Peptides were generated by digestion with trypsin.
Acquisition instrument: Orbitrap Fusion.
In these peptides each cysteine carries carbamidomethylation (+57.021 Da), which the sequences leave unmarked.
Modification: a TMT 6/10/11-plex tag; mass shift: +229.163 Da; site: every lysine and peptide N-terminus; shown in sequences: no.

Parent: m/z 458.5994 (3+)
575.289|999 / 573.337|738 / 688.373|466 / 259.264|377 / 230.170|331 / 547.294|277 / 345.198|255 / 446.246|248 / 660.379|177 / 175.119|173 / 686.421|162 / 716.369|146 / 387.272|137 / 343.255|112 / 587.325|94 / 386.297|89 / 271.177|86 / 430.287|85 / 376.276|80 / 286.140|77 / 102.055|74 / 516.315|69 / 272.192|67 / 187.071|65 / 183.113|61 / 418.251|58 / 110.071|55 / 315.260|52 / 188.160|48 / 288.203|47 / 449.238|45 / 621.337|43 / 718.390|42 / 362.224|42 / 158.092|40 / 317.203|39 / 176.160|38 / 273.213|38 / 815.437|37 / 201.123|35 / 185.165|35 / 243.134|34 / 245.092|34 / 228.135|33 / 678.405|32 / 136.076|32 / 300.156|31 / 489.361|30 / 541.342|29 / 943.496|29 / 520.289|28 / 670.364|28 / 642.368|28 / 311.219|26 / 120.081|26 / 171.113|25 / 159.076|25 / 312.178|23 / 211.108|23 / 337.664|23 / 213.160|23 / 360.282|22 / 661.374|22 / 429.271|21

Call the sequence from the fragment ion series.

The precursor at m/z 458.5994 with charge 3+ has a neutral mass of 1372.776 Da.

In the y series, reading runs from the C-terminus and begins at water plus a proton (19.018):
y1 175.119: +156.101 = R
y2 288.203: +113.084 = L/I
y3 387.272: +99.069 = V
y4 516.315: +129.043 = E
y5 573.337: +57.022 = G
y6 686.421: +113.084 = L/I
Intact peptide (MH+) less the final y ion: 687.36 = a gap, left open

The b series goes from the N-terminus, and its starting value is a proton (1.007):
b1 317.203: +316.196 = S with the terminal +229.16
b2 446.246: +129.043 = E
b3 575.289: +129.043 = E
b4 688.373: +113.084 = L/I

The peptide SEELIGEVLR is the match, with a theoretical mass of 1372.776 Da. Caveat: nothing in these steps tells L from I.

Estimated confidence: high, 99%
Annotated peaks: {"102.055": "E immonium", "158.092": "y1-NH3", "159.076": "internal GE-CO", "171.113": "internal IG", "175.119": "y1", "185.165": "internal VL-CO", "187.071": "internal GE", "213.160": "internal VL", "230.170": "whole tag", "243.134": "internal EL", "271.177": "y2-NH3", "286.140": "internal GEV", "288.203": "y2", "300.156": "internal IGE", "317.203": "b1", "387.272": "y3", "418.251": "a2", "446.246": "b2", "516.315": "y4", "520.289": "y9-H2O++", "547.294": "a3", "573.337": "y5", "575.289": "b3", "660.379": "a4", "670.364": "b4-H2O", "686.421": "y6", "688.373": "b4"}